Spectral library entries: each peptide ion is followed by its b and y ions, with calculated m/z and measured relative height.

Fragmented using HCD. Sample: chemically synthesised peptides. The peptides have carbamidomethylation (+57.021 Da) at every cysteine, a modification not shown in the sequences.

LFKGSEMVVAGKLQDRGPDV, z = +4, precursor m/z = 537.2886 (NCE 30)
118.086 4 y1
397.199 5 b7^2
418.898 4 y12^3
514.280 6 y9^2
542.791 35 y10^2
543.289 27 y5
578.309 86 y11^2
627.844 100 y12^2
629.332 10 y18^3
658.315 7 y6
662.351 17 b6
677.378 23 y13^2
678.354 11 y19^3
742.898 3 y14^2
786.374 12 y7
793.391 37 b7
892.460 15 b8
899.458 20 y8
1084.575 4 y10
1155.612 2 y11

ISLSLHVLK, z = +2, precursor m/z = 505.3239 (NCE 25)
147.113 15 y1
201.123 54 b2
260.197 9 y2
305.208 1 y5^2
314.207 3 b3
348.724 3 y6^2
359.265 7 y3
375.729 1 b7^2
401.239 4 b4
405.266 52 y7^2
432.271 1 b8^2
448.782 59 y8^2
496.324 36 y4
514.324 1 b5
609.408 15 y5
651.382 5 b6
696.440 67 y6
750.451 13 b7
809.524 86 y7
863.535 12 b8
896.556 100 y8

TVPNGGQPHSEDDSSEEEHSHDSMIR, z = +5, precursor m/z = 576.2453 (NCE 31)
175.119 32 y1
201.123 100 b2
288.203 6 y2
419.243 18 y3
423.200 16 y7^2
486.209 25 y12^3
506.276 54 y4
515.220 8 y13^3
556.251 37 y9^2
620.772 87 y10^2
685.294 68 y11^2
709.615 10 y18^3
728.810 43 y12^2
741.966 58 y19^3
758.361 31 y6
822.667 47 y22^3
829.839 14 y14^2
845.393 37 y7
860.681 58 y23^3
887.353 15 y15^2
995.390 21 y17^2
1112.446 24 y19^2

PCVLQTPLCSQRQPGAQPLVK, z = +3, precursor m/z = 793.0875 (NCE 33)
147.113 38 y1
246.181 25 y2
258.091 100 b2
357.159 80 b3
456.318 54 y4
470.243 22 b4
598.302 29 b5
699.349 18 b6
784.887 14 b13^2
839.956 70 y15^2
890.480 31 y16^2
954.510 20 y17^2
961.472 26 b17^2
1011.052 42 y18^2

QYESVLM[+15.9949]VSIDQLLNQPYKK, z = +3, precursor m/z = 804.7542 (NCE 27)
147.113 12 y1
292.129 21 b2
535.324 31 y4
566.330 9 y9^2
723.901 29 y12^2
773.435 54 y13^2
777.425 100 y6
846.953 46 y14^2
890.509 22 y7
903.495 100 y15^2
953.029 26 y16^2
996.545 45 y17^2
1061.067 54 y18^2
1446.795 24 y12

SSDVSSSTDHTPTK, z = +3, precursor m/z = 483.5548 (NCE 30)
147.113 19 y1
175.071 47 b2
290.098 36 b3
345.213 21 y3
443.717 8 y8^2
487.233 32 y9^2
530.749 100 y10^2
580.283 38 y11^2
583.320 10 y5
637.797 53 y12^2
681.313 11 y13^2
799.394 13 y7
886.427 25 y8
973.458 18 y9
1060.491 23 y10

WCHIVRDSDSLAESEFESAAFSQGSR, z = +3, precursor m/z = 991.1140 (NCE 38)
175.119 24 y1
262.151 7 y2
299.134 6 b4^2
319.172 19 y3
347.117 20 b2
412.206 6 y8^2
447.231 13 y4
455.723 11 y9^2
484.176 36 b3
534.263 43 y5
585.261 21 b9^2
597.260 15 b4
628.777 51 b10^2
681.331 41 y6
685.320 23 b11^2
720.838 22 b12^2
752.369 59 y7
785.359 10 b13^2
823.406 52 y8
828.875 6 b14^2
893.397 7 b15^2
910.438 100 y9
967.457 8 b7
1039.480 56 y10
1169.516 36 b9
1186.549 50 y11
1256.548 19 b10
1315.591 15 y12
1369.632 14 b11
1402.623 19 y13
1531.666 9 y14
1569.711 9 b13

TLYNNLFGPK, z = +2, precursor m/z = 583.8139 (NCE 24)
147.113 1 y1
215.139 39 b2
244.166 2 y2
301.187 8 y3
378.202 4 b3
395.216 1 y7^2
448.255 5 y4
476.748 21 y8^2
492.245 1 b4
533.290 6 y9^2
561.340 2 y5
606.288 1 b5
675.382 7 y6
719.372 1 b6
789.425 24 y7
866.441 1 b7
923.462 1 b8
952.489 100 y8
1065.573 1 y9

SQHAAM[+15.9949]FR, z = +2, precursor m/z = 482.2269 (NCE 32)
175.119 19 y1
216.098 23 b2
248.119 3 b5^2
322.187 8 y2
353.157 22 b3
374.682 100 y6^2
424.194 12 b4
469.223 8 y3
495.231 3 b5
540.260 30 y4
611.297 67 y5
748.356 44 y6